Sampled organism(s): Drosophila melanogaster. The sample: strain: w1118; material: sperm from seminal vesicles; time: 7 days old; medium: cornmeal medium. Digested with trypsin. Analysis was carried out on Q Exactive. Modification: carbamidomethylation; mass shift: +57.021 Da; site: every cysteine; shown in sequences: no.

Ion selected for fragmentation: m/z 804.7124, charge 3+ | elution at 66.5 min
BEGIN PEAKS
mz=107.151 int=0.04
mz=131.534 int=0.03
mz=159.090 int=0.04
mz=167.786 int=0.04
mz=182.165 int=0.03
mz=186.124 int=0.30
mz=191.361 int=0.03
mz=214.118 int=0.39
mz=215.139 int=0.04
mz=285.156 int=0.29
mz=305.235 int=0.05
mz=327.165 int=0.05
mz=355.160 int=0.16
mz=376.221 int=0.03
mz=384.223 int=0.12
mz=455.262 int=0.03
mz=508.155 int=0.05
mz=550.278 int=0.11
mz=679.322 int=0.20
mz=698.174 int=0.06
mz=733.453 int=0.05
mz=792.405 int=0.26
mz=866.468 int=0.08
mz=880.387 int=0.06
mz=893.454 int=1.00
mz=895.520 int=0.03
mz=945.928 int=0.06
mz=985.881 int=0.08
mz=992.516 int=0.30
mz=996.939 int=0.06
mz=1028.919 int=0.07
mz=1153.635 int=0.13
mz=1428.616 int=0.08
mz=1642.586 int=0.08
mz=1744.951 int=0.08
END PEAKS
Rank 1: NVAVASEECEAM(ox)LVTIESSTQK (good)
Mods: oxidation on M12
Chemical formula: C98H166N26O40S2
Mass error: -1.8 ppm
Bond coverage: 10 of 21
Observed mass: 2411.115 Da
Stretches of unproven order: N1-V2, S6-L13, T20-K22
Ions assigned: 376.221 -> y_3; 550.278 -> y_5; 679.322 -> y_6; 792.405 -> y_7; 893.454 -> y_8; 992.516 -> y_9; 214.118 -> b_2; 285.156 -> b_3; 384.223 -> b_4; 455.262 -> b_5; 186.124 -> a_2; 215.139 -> TI internal; 508.155 -> CEAM(ox) internal